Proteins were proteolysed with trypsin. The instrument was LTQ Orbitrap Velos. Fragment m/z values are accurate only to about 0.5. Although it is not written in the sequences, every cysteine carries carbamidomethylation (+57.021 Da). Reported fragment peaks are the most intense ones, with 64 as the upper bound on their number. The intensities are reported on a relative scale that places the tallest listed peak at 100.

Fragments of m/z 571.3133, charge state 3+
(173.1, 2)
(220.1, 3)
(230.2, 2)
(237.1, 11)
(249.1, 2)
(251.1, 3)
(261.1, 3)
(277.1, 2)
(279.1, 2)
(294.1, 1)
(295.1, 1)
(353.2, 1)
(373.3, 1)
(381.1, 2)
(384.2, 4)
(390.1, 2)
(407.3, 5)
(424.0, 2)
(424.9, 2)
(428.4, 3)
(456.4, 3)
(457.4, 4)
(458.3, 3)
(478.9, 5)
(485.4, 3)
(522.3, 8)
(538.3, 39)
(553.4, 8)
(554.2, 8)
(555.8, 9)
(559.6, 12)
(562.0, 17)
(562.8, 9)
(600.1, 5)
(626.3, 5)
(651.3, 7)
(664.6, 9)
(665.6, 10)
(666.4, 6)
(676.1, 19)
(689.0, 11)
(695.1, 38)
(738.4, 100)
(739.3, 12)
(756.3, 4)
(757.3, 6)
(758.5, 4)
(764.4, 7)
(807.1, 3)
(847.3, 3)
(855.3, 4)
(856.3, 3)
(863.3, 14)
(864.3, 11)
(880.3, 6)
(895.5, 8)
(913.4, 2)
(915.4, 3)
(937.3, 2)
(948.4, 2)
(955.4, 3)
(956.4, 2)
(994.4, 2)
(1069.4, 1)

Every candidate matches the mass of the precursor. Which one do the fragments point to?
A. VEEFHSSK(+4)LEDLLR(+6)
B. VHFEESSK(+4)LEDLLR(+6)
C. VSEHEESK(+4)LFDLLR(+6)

B, namely VHFEESSK(+4)LEDLLR(+6).

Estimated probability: 0.99
Marked peaks: 294.1 -> y2, 407.3 -> y3, 522.3 -> y4, 651.3 -> y5, 764.4 -> y6, 664.6 -> y11^2+, 738.4 -> y12^2+, 807.1 -> y13^2+, 538.3 -> y13^3+, 237.1 -> b2, 384.2 -> b3, 948.4 -> b8, 757.3 -> b13-H2O^2+